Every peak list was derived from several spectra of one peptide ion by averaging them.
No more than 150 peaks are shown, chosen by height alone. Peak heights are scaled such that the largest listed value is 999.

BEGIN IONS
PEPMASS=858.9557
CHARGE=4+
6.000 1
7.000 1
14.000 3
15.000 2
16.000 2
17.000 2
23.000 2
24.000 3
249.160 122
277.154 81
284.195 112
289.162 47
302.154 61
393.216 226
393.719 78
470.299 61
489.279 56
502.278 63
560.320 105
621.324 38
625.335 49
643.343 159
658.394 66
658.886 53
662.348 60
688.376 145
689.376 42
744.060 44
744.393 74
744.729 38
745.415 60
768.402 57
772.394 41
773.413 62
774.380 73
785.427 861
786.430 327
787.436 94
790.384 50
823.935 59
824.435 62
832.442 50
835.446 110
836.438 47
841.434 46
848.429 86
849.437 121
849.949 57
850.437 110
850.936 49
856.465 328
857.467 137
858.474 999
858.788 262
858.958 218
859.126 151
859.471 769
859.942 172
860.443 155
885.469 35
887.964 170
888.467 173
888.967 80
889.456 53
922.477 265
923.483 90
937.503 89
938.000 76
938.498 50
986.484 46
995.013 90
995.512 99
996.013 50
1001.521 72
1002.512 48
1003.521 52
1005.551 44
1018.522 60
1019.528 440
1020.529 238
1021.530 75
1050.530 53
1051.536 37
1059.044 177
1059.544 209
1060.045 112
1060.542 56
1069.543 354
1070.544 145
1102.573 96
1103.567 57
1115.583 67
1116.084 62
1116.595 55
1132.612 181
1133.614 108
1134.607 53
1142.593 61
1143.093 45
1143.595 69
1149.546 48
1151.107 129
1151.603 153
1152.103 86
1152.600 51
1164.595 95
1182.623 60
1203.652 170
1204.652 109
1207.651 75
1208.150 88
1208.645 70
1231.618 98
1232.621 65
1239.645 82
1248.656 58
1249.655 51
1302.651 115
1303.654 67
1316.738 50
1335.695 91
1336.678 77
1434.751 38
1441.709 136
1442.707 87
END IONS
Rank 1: KDLIKIENTFLSEDQVDQLALYAPQATVNR [99%]
Formula: C152H246N40O50 | Calculated mass: 3431.7936 Da | Bonds covered: 16 of 29 | Protein match: Aspartate carbamoyltransferase regulatory chain (pyrI, P0A7F3) | Residues whose order the peaks leave open: K1-I4, K5-L11, S12-D14, T27-V28, N29-R30
Fragment annotation: 249.160 [LY-CO internal], 277.154 [LY internal], 289.162 [y2], 393.216 [y7++], 393.719 [y7++ isotope], 470.299 [b4], 489.279 [y4], 560.320 [y5], 625.335 [b16+++], 658.394 [b11++], 658.886 [b11++ isotope], 688.376 [y6], 689.376 [y6 isotope], 744.060 [b19+++], 744.393 [b19+++ isotope], 744.729 [b19+++ 2nd isotope], 768.402 [y7-NH3], 785.427 [y7], 786.430 [y7 isotope], 787.436 [y7 2nd isotope], 823.935 [b14++], 824.435 [b14++ isotope], 856.465 [y8], 857.467 [y8 isotope], 858.958 [parent++++], 885.469 [y16-NH3++], 887.964 [b15++], 888.467 [b15++ isotope], 888.967 [b15++ 2nd isotope], 889.456 [b15++ 3rd isotope], 937.503 [b16++], 938.000 [b16++ isotope], 938.498 [b16++ 2nd isotope], 995.013 [b17++], 995.512 [b17++ isotope], 996.013 [b17++ 2nd isotope], 1001.521 [y9-H2O], 1002.512 [y9-NH3], 1003.521 [y9-NH3 isotope], 1019.528 [y9], 1020.529 [y9 isotope], 1021.530 [y9 2nd isotope], 1050.530 [b18-NH3++], 1059.044 [b18++], 1059.544 [b18++ isotope], 1060.045 [b18++ 2nd isotope], 1060.542 [b18++ 3rd isotope], 1115.583 [b19++], 1116.084 [b19++ isotope], 1116.595 [b19++ 2nd isotope], 1132.612 [y10], 1133.614 [y10 isotope], 1134.607 [y10 2nd isotope], 1142.593 [b20-NH3++], 1143.093 [b20-NH3++ isotope], 1143.595 [b20-NH3++ 2nd isotope], 1151.107 [b20++], 1151.603 [b20++ isotope], 1152.103 [b20++ 2nd isotope], 1152.600 [b20++ 3rd isotope], 1203.652 [y11], 1204.652 [y11 isotope], 1207.651 [b21++], 1208.150 [b21++ isotope], 1208.645 [b21++ 2nd isotope], 1231.618 [y22-NH3++], 1316.738 [y12]

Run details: The sample comes from Escherichia coli. Fragmentation | HCD.